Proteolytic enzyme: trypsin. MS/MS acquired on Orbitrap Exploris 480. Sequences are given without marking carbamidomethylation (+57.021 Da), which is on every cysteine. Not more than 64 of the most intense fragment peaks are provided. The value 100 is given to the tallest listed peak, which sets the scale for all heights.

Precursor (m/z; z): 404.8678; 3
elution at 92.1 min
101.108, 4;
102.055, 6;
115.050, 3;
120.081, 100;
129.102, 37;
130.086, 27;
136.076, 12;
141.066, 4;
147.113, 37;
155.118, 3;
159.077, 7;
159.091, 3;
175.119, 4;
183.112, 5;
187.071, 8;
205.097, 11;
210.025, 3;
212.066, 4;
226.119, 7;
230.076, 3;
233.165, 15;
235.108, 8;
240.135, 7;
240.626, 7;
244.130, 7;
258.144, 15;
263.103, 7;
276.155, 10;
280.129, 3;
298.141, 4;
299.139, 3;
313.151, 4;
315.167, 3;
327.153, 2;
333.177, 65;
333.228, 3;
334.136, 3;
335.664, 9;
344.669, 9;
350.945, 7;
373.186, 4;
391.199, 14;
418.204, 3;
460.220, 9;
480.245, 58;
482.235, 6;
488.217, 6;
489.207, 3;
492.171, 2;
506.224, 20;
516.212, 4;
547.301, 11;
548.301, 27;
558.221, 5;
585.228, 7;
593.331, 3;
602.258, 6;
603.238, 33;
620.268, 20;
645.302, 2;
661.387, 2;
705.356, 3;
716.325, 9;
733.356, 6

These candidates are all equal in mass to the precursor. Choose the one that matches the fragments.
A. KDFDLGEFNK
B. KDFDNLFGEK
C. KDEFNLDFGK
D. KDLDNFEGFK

KDFDNLFGEK, listed as B.

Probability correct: 0.99
Labelled peaks:
a1: 101.108
Imm-E: 102.055
Imm-F: 120.081
y1-H2O: 129.102
y1-NH3: 130.086
y1: 147.113
int. GE-CO: 159.077
int. GE: 187.071
int. FG: 205.097
b2-H2O: 226.119
int. DN: 230.076
int. DF-CO: 235.108
y4++: 240.626
b2: 244.130
y2-H2O: 258.144
int. DF: 263.103
y2: 276.155
y3-H2O: 315.167
y3: 333.177
b3-H2O: 373.186
b3: 391.199
b8-H2O++: 460.220
y4: 480.245
b4-H2O: 488.217
int. DFDN: 492.171
b4: 506.224
y5: 593.331
b5-H2O: 602.258
b5-NH3: 603.238
b5: 620.268
a6: 705.356
b6-NH3: 716.325
b6: 733.356